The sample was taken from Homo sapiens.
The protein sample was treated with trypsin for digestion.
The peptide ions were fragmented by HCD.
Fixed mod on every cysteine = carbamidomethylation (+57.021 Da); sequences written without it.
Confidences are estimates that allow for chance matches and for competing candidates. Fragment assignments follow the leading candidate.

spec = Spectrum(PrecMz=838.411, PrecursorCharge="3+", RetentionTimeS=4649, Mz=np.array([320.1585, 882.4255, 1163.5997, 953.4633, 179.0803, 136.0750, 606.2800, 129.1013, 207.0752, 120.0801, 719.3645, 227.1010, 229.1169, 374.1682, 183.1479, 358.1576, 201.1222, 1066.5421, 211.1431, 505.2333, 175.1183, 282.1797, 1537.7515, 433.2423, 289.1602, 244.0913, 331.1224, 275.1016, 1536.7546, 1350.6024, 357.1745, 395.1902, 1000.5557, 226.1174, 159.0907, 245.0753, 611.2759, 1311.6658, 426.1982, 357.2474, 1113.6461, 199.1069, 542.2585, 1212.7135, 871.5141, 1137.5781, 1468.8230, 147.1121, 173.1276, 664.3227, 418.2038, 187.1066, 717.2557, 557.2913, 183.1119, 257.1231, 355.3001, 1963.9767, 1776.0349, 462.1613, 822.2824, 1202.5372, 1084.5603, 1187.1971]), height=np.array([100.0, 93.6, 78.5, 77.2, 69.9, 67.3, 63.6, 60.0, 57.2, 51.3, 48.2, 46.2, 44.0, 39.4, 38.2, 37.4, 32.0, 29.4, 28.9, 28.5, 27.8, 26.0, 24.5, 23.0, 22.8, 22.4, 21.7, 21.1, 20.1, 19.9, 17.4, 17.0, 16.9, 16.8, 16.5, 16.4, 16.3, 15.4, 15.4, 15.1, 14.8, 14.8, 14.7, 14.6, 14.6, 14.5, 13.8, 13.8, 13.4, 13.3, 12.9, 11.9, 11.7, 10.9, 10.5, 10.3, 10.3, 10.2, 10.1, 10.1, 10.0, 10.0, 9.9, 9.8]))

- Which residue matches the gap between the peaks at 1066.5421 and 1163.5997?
  The spacing comes out at 97.0576. That corresponds to proline (P), residue mass 97.0528.

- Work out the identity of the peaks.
  175.1183 = y1, 289.1602 = y2, 418.2038 = y3, 505.2333 = y4, 606.2800 = y5, 719.3645 = y6, 882.4255 = y7, 953.4633 = y8, 1066.5421 = y9, 1163.5997 = y10, 1536.7546 = y13, 207.0752 = b1, 320.1585 = b2, 433.2423 = b3, 1350.6024 = b12, 179.0803 = a1, 173.1276 = internal LS-CO, 183.1119 = internal LS-H2O, 183.1479 = internal PL-CO, 199.1069 = internal PE-CO, 201.1222 = internal LS, 211.1431 = internal PL, 227.1010 = internal PE, 244.0913 = internal EN, 282.1797 = internal PLA, 331.1224 = internal SEN, 374.1682 = internal PEF, 395.1902 = internal PAPE, 542.2585 = internal PAPEF, 120.0801 = immonium F, 136.0750 = immonium Y, 1537.7515 = y13 13C

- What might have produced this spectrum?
  1. (+43.01)-YILSDSSPAPEFPLAYLTSENR [99%]

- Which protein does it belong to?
  Carnitine O-palmitoyltransferase 2, mitochondrial (CPT2, P23786), residues 275 to 296.

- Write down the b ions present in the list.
  b1, b2, b3 and b12.

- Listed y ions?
  y1, y2, y3, y4, y5, y6, y7, y8, y9, y10 and y13.

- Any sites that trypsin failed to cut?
  Zero missed sites.